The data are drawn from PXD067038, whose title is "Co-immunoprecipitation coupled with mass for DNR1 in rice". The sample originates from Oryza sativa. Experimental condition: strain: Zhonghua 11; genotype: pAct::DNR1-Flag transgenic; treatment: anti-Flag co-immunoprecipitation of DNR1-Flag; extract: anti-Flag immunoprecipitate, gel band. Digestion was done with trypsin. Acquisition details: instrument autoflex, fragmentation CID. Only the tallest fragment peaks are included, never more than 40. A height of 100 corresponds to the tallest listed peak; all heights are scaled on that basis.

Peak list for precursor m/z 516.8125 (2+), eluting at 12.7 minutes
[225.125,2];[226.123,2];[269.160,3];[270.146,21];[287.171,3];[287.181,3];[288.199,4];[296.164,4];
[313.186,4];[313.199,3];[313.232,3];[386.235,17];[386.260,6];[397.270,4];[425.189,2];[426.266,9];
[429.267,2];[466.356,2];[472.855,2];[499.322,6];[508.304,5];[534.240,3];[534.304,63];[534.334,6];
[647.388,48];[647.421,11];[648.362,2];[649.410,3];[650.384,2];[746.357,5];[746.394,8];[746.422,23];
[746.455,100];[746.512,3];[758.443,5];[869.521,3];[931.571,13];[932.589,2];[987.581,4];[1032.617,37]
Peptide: TK[Carbamidomethyl]VIPYVR (prob. 85%)
Formula: C48H81N13O12
Calculated mass: 1031.6128 Da
Precursor error: -2.2 ppm
Explained intensity: 70%
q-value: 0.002
Protein match: Alpha-S2-casein (CSN1S2, P02663)
Location: 213-220
Protein's organism: Bos taurus
Precursor neutral mass: 1031.610 Da
Residues the ladder does not order: P5-R8
Matched peaks:
[225.125,2] = unassigned;[226.123,2] = unassigned;[269.160,3] = b2-18;[270.146,21] = b2-17;[287.171,3] = b2;[287.181,3] = unassigned;[288.199,4] = unassigned;[296.164,4] = unassigned;
[313.186,4] = unassigned;[313.199,3] = unassigned;[313.232,3] = unassigned;[386.235,17] = b3;[386.260,6] = unassigned;[397.270,4] = unassigned;[425.189,2] = unassigned;[426.266,9] = unassigned;
[429.267,2] = unassigned;[466.356,2] = unassigned;[472.855,2] = unassigned;[499.322,6] = b4;[508.304,5] = p-17^2;[534.240,3] = unassigned;[534.304,63] = y4;[534.334,6] = unassigned;
[647.388,48] = y5;[647.421,11] = unassigned;[648.362,2] = unassigned;[649.410,3] = unassigned;[650.384,2] = unassigned;[746.357,5] = unassigned;[746.394,8] = unassigned;[746.422,23] = unassigned;
[746.455,100] = y6;[746.512,3] = unassigned;[758.443,5] = unassigned;[869.521,3] = unassigned;[931.571,13] = y7;[932.589,2] = unassigned;[987.581,4] = unassigned;[1032.617,37] = p